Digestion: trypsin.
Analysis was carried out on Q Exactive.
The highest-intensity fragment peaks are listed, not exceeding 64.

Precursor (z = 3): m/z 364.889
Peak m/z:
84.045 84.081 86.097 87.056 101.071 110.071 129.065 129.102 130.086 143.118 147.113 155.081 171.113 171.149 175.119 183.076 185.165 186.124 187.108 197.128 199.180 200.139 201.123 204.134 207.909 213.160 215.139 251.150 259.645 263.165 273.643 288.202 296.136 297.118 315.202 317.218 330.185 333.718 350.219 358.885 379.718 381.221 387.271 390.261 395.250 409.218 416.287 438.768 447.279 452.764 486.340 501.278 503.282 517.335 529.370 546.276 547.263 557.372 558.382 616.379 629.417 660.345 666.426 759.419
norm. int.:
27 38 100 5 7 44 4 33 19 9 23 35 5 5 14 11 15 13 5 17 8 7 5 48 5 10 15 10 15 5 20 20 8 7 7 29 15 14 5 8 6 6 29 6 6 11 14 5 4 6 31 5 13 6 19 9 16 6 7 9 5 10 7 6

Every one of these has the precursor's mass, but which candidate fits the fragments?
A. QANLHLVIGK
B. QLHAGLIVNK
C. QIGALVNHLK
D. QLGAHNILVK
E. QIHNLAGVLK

A: QANLHLVIGK. Ion types: b and y; matched: 9 for A, 1 for B, 1 for C, 1 for D and 2 for E.

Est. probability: 99%
Marked peaks: 86.10 (imm(L/I)) | 204.13 (y(2)) | 110.07 (imm(H)) | 84.08 (imm(K-NH3)) | 129.10 (y(1)-H2O) | 317.22 (y(3)) | 84.05 (imm(Q-NH3)) | 147.11 (y(1)) | 273.64 (b(5)-H2O^2) | 529.37 (y(5)) | 130.09 (y(1)-NH3) | 547.26 (b(5)-NH3) | 330.19 (b(6)-H2O^2) | 185.17 (internal LV-CO) | 333.72 (y(6)^2) | 416.29 (y(4)) | 186.12 (y(2)-H2O) | 409.22 (b(4)-H2O) | 183.08 (b(2)-NH3) | 660.35 (b(6)-NH3) | 251.15 (internal LH) | 213.16 (internal LV) | 546.28 (b(5)-H2O) | 143.12 (internal IG-CO) | 358.89 (precursor-H2O^3) | 296.14 (b(3)-H2O) | 666.43 (y(6)) | 101.07 (a(1)) | 297.12 (b(3)-NH3) | 379.72 (b(7)-H2O^2) | 759.42 (b(7)-NH3) | 390.26 (y(7)^2) | 87.06 (imm(N)) | 438.77 (y(8)-NH3^2) | 350.22 (internal HLV) | 187.11 (y(2)-NH3) | 171.11 (internal IG) | 447.28 (y(8)^2)